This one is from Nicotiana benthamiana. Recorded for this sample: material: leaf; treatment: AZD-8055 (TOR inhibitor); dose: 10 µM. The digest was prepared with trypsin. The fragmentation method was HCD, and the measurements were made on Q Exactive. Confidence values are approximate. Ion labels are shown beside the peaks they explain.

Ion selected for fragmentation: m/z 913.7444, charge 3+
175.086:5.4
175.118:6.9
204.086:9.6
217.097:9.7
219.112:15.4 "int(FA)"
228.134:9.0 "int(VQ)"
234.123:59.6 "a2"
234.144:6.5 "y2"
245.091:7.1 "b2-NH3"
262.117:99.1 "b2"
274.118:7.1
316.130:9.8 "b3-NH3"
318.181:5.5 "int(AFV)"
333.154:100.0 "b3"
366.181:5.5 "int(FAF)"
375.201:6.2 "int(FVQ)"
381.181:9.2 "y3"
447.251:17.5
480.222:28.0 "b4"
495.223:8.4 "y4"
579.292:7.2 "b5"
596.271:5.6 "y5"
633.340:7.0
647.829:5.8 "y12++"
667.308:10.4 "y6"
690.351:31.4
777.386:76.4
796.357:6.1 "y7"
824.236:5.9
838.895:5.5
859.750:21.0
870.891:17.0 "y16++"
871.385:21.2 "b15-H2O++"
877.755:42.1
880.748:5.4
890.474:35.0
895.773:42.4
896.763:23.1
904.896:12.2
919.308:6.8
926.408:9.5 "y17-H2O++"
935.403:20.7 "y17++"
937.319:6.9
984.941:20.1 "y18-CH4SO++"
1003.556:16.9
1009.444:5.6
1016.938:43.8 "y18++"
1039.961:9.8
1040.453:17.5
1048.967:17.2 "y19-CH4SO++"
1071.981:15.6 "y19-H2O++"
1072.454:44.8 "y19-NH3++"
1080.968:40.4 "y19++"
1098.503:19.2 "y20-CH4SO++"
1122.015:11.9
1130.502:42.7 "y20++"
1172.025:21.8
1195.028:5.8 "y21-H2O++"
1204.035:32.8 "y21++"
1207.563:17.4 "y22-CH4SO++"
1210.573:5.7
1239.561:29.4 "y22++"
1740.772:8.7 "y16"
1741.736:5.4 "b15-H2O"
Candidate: NFAFVQYESEDDASRALEATNM(ox)SK
Estimated confidence: high
Modified residues: oxidation on M22 | Calculated mass: 2738.2130 Da | Precursor error: -0.6 ppm | Precursor neutral mass: 2738.211 Da | Residues whose order the peaks leave open: N1-F2, S9-D12, A13-L17, S23-K24